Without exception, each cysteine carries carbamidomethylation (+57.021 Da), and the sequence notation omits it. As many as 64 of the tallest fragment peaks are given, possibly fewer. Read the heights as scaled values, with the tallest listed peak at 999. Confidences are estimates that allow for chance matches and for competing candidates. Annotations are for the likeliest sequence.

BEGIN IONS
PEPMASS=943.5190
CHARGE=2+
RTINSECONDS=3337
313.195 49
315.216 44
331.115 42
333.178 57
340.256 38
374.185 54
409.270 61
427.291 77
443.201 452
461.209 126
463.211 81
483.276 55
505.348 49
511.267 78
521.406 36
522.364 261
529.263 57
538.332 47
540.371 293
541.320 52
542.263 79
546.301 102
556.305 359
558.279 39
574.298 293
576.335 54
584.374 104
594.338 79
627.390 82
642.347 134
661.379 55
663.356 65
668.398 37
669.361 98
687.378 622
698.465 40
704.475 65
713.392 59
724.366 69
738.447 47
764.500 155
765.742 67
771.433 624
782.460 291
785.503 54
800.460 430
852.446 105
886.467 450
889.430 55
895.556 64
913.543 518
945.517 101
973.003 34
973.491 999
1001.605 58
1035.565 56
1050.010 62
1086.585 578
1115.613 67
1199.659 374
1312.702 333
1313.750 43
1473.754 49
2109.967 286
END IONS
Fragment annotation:
- internal-SILL, 427.291
- b4-H2O, 443.201
- b4, 461.209
- a5, 546.301
- y5-NH3, 558.279
- b5, 574.298
- b6-H2O, 669.361
- b6, 687.378
- y7, 771.433
- b7-H2O, 782.460
- b7, 800.460
- y8, 886.467
- b8, 913.543
- y9, 973.491
- y10, 1086.585
- b10, 1115.613
- y11, 1199.659
Peptide call: IMESILLISDPVLEGTR, probability 0.90
Modified residues: none
Chemical formula: C83H144N20O27S
Matched intensity: 59%
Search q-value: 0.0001
Taxon: Flavobacterium johnsoniae
Measured neutral mass: 1885.023 Da
Order taken from the database: I1-S4, P11-R17

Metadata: The sample material stems from Flavobacterium johnsoniae. Enzymatic digestion was performed using trypsin. Spectrometer: timsTOF Pro.